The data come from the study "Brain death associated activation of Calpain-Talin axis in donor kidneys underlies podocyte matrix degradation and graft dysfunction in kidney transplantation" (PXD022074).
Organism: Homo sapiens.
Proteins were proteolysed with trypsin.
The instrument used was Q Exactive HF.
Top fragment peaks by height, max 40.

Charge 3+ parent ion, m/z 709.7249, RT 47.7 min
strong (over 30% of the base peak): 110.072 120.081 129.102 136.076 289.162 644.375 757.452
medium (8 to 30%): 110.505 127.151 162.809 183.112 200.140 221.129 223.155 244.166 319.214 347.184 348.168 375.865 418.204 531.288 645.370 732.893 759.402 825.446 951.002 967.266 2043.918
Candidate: QVHIGQLYSTDKLIIENR
Estimated probability: 0.90
Theoretical neutral mass: 2126.1484 Da; Precursor error: +2.1 ppm; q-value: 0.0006; Organism: Homo sapiens; Measured neutral mass: 2126.153 Da; Order not fixed by the main ion series: Q1-I4, G5-K12, N17-R18
Fragment annotation: 110.072 (imm. H) | 136.076 (imm. Y) | 200.140 (a2+) | 289.162 (y2+) | 347.184 (b3-H2O+) | 348.168 (b3-NH3+) | 418.204 (y3+) | 531.288 (y4+) | 644.375 (y5+) | 757.452 (y6+) | 825.446 (y14++)